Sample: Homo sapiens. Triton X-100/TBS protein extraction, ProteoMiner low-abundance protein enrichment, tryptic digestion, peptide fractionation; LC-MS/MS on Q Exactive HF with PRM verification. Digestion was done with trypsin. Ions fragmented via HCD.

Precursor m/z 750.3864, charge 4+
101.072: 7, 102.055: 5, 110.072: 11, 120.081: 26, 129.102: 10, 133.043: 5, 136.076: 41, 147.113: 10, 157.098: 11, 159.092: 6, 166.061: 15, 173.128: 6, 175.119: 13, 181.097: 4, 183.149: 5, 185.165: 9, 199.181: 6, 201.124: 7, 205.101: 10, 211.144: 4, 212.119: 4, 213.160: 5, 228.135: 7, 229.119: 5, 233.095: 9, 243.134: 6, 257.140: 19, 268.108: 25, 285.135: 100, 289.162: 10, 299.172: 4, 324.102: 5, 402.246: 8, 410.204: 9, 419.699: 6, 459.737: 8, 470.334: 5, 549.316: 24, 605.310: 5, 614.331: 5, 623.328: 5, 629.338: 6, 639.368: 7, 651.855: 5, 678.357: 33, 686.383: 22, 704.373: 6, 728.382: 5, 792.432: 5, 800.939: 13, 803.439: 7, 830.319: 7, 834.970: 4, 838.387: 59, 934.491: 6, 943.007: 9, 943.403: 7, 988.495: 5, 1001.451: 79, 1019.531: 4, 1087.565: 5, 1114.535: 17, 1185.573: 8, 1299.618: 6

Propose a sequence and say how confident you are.
FHPLQEHVVKEELLNALYC[Carbamidomethyl]EFINR (confidence 0.99)

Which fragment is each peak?
285.135 b2; 1001.451 y7; 838.387 y6; 136.076 Y immonium; 678.357 y5; 120.081 F immonium; 549.316 y4; 257.140 a2; 1114.535 y8; 175.119 y1; 110.072 H immonium; 289.162 y2; 943.007 b16^2+; 402.246 y3; 1185.573 y9; 228.135 LN internal; 101.072 Q immonium; 704.373 PLQEHV internal; 419.699 y6^2+; 934.491 b16-NH3^2+; 243.134 EL internal; 1299.618 y10; 623.328 b5; 324.102 YC[Carbamidomethyl] internal; 102.055 E immonium; 133.043 C(cam) immonium; 1087.565 b9; 183.149 PL-CO internal; 988.495 b8; 299.172 LNA internal; 211.144 PL internal